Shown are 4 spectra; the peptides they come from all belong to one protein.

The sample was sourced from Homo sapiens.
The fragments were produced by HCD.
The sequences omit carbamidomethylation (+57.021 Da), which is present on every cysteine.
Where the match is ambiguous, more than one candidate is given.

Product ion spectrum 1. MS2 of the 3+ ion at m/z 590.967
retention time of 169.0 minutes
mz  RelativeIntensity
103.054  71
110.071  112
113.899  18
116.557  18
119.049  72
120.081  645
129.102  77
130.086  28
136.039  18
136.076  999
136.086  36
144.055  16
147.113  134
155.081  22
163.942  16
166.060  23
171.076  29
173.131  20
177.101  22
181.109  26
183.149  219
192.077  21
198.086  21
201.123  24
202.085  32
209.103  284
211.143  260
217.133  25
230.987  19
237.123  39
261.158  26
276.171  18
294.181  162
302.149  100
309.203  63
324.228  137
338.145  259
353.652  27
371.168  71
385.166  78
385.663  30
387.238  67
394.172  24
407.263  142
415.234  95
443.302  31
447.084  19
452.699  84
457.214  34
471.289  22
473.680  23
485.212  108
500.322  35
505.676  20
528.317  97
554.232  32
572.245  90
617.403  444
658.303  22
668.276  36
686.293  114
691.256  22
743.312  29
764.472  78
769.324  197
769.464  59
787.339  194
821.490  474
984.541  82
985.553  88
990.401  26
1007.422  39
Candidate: AHEFSNTYGFPIIFK
P(correct): 99%
Fragment assignments: imm. H (110.071) | imm. F (120.081) | y1-H2O (129.102) | y1-NH3 (130.086) | imm. Y (136.076) | y1 (147.113) | a2 (181.109) | int. PI-CO (183.149) | b2 (209.103) | int. PI (211.143) | int. IF (261.158) | y2-H2O (276.171) | y2 (294.181) | int. GFP (302.149) | y5^2 (309.203) | int. PII (324.228) | b3 (338.145) | b7-H2O^2 (385.166) | b7-NH3^2 (385.663) | b7^2 (394.172) | y3 (407.263) | int. GFPI (415.234) | b4 (485.212) | b5-H2O (554.232) | b5 (572.245) | y5 (617.403) | b6-H2O (668.276) | b6 (686.293) | y6 (764.472) | b7-H2O (769.324) | b7 (787.339) | y7 (821.490) | y8 (984.541) | b9-NH3 (990.401) | b9 (1007.422)

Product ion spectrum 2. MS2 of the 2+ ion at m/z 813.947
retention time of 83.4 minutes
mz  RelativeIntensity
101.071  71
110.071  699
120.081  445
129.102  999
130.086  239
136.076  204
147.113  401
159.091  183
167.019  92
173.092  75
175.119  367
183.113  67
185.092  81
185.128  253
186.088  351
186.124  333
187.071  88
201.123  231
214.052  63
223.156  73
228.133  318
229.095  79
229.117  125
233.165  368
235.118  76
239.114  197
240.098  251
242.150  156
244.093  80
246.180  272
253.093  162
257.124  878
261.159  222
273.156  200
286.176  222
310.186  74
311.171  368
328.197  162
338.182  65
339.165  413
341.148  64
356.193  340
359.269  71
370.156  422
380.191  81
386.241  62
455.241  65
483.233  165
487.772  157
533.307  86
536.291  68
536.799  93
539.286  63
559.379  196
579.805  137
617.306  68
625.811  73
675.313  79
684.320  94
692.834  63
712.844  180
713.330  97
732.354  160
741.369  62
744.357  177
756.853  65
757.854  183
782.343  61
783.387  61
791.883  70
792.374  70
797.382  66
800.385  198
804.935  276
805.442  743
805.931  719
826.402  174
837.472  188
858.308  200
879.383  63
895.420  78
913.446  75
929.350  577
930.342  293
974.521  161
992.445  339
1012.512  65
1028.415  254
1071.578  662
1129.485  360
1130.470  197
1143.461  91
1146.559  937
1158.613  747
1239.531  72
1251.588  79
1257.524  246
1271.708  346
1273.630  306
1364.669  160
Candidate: QGAVISPHYDSLLVK
P(correct): 99%
Fragment assignments: a1 (101.071) | imm. H (110.071) | y1-H2O (129.102) | y1-NH3 (130.086) | imm. Y (136.076) | y1 (147.113) | b2 (186.088) | int. GAV (228.133) | b3-H2O (239.114) | b3-NH3 (240.098) | y2 (246.180) | b3 (257.124) | a4 (328.197) | b4-H2O (338.182) | b4-NH3 (339.165) | b4 (356.193) | y3 (359.269) | y8^2 (487.772) | y9^2 (536.291) | b6-NH3 (539.286) | y5 (559.379) | y10^2 (579.805) | b12-H2O^2 (625.811) | parent-H2O^2 (804.935) | parent-NH3^2 (805.442) | y7 (837.472) | y8 (974.521) | y9 (1071.578) | y10 (1158.613) | b12-NH3 (1251.588) | y11 (1271.708) | b13-NH3 (1364.669)

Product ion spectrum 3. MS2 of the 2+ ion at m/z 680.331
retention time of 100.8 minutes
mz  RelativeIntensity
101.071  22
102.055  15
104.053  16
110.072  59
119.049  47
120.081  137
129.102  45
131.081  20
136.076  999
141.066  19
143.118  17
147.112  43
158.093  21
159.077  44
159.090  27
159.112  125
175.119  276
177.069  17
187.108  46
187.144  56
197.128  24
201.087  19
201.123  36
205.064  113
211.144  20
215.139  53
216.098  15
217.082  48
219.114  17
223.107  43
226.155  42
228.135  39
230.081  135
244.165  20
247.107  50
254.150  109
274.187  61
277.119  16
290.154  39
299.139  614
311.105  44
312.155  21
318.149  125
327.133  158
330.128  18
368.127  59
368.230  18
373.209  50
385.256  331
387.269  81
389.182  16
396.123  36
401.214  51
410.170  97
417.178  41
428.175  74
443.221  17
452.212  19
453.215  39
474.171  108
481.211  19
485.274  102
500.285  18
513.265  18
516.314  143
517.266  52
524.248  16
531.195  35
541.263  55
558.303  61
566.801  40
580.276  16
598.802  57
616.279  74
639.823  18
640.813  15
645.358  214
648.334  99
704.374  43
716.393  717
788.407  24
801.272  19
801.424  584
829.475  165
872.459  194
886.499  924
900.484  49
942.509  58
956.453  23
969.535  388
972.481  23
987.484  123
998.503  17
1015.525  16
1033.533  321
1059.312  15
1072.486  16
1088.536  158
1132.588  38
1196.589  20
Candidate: YYM[+15.9949]GLAEELVR
P(correct): 90%
Fragment assignments: imm. E (102.055) | imm. M (104.053) | imm. Y (136.076) | y1-NH3 (158.093) | y1 (175.119) | int. M[+15.9949]G-CO (177.069) | int. AE (201.087) | int. M[+15.9949]G (205.064) | y2 (274.187) | a2 (299.139) | int. YM[+15.9949] (311.105) | int. M[+15.9949]GL (318.149) | b2 (327.133) | int. AEE (330.128) | int. YM[+15.9949]G (368.127) | y3 (387.269) | int. M[+15.9949]GLA (389.182) | b3-CH4SO (410.170) | b3 (474.171) | int. YM[+15.9949]GL (481.211) | y9-CH4SO^2 (485.274) | y4 (516.314) | y9^2 (517.266) | b4 (531.195) | y10-CH4SO^2 (566.801) | b5-CH4SO (580.276) | y10^2 (598.802) | y5 (645.358) | parent-CH4SO^2 (648.334) | y6 (716.393) | y7 (829.475) | y8 (886.499) | y9-CH4SO (969.535) | y9-H2O (1015.525) | y9 (1033.533) | y10 (1196.589)

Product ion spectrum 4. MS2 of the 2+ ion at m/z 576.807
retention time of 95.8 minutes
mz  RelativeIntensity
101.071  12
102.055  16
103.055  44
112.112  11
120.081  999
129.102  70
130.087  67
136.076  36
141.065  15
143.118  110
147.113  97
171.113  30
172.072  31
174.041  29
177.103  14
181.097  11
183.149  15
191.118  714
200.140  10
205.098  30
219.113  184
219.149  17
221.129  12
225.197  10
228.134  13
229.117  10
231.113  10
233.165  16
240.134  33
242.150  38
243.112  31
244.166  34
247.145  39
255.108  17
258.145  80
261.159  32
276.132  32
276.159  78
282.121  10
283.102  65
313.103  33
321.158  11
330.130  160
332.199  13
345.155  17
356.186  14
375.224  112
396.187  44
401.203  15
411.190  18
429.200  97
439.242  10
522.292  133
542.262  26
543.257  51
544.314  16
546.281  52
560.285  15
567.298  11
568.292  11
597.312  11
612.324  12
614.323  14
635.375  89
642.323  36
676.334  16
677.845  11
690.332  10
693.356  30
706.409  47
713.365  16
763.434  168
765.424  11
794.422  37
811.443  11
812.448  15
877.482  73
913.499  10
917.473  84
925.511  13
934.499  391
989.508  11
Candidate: AFGNGALFVEK
P(correct): 99%
Fragment assignments: imm. E (102.055) | imm. F (120.081) | y1-H2O (129.102) | y1-NH3 (130.087) | y1 (147.113) | int. GN (172.072) | int. FG-CO (177.103) | a2 (191.118) | int. FG (205.098) | b2 (219.113) | int. FV-CO (219.149) | int. VE (229.117) | int. LF-CO (233.165) | int. GAL (242.150) | int. FV (247.145) | y2-H2O (258.145) | int. LF (261.159) | b3 (276.132) | y2 (276.159) | int. ALF (332.199) | y3 (375.224) | y8^2 (439.242) | y4 (522.292) | parent-NH3^2 (568.292) | y5 (635.375) | y6 (706.409) | y7 (763.434) | y8 (877.482) | y9-NH3 (917.473) | y9 (934.499)

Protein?
Pyruvate carboxylase, mitochondrial (PC, P11498).

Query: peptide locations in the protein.
AHEFSNTYGFPIIFK (180-194), AFGNGALFVEK (227-237), QGAVISPHYDSLLVK (414-428), YYMGLAEELVR (722-732).

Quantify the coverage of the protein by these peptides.
52 of 1178 residues (4%).